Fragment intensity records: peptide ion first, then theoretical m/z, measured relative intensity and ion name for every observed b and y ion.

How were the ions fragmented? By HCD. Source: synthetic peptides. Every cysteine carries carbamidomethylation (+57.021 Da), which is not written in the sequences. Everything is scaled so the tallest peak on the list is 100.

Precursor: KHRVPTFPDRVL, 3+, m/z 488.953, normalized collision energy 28
132.102 4 y1
261.169 2 b4++
300.179 27 y5++
309.695 3 b5++
360.219 7 b6++
373.713 6 y6++
387.271 5 y3
433.753 31 b7++
472.764 5 y8++
502.298 4 y4
521.331 3 b4
539.793 2 b9++
599.351 51 y5
600.348 26 y10++
668.878 100 y11++
746.420 6 y6
847.467 2 y7
866.500 4 b7
944.520 2 y8

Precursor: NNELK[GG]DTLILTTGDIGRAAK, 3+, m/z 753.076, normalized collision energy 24
147.113 11 y1
229.093 41 b2
358.136 35 b3
471.220 12 b4
495.272 22 y10++
502.310 11 y5
551.814 30 y11++
608.356 17 y12++
615.394 16 y6
634.846 10 b10++
730.421 10 y7
772.936 92 y15++
787.442 26 y8
888.490 21 y9
894.005 90 y16++
950.547 100 y17++
989.537 31 y10
1015.068 68 y18++
1102.621 13 y11
1155.600 16 b9

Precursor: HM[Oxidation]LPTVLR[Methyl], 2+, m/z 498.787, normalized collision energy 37
189.135 58 y1
285.102 36 b2
300.197 4 y5++
302.219 8 y2
398.186 6 b3
401.287 3 y3
502.335 6 y4
599.388 100 y5
712.472 77 y6
859.507 12 y7

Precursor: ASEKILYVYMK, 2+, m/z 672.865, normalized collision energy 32
147.113 73 y1
159.076 14 b2
278.153 67 y2
288.119 8 b3
416.214 19 b4
441.217 76 y3
529.298 63 b5
540.285 36 y4
593.831 5 y9++
637.347 20 y10++
642.382 21 b6
703.348 54 y5
805.445 29 b7
816.432 100 y6
904.514 42 b8
929.516 80 y7
1057.611 23 y8
1067.577 17 b9
1186.654 9 y9
1198.618 7 b10

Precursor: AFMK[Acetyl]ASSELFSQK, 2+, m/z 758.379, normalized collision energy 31
147.113 7 y1
219.113 36 b2
275.171 6 y2
350.153 7 b3
362.203 31 y3
509.272 26 y4
520.259 11 b4
583.806 9 y10++
591.296 4 b5
622.356 16 y5
649.326 8 y11++
751.398 7 y6
838.430 19 y7
925.463 67 y8
996.500 100 y9
1166.605 35 y10
1297.646 17 y11

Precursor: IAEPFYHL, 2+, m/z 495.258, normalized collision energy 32
132.102 29 y1
185.128 91 b2
269.161 100 y2
290.150 3 y4++
314.171 6 b3
338.676 14 y5++
432.224 47 y3
579.293 22 y4
676.345 87 y5
805.388 8 y6
876.425 28 y7

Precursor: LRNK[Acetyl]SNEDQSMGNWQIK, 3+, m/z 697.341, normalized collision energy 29
147.113 26 y1
260.197 20 y2
270.192 8 b2
277.674 2 b4++
378.212 6 b6++
384.235 3 b3
388.255 9 y3
442.733 20 b7++
500.246 19 b8++
546.269 3 y9++
554.341 22 b4
564.276 9 b9++
574.335 17 y4
607.792 18 b10++
641.373 22 b5
688.378 25 y5
745.399 100 y6
755.416 32 b6
876.440 50 y7
884.458 26 b7
963.472 65 y8
999.485 44 b8
1091.530 11 y9
1127.544 13 b9
1206.557 4 y10
1214.576 9 b10

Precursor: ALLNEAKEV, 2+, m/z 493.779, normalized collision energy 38
118.086 16 y1
185.128 100 b2
247.129 4 y2
298.213 7 b3
375.224 56 y3
412.255 2 b4
446.261 30 y4
541.298 4 b5
575.304 11 y5
689.346 29 y6
802.430 15 y7
869.473 3 b8
915.515 2 y8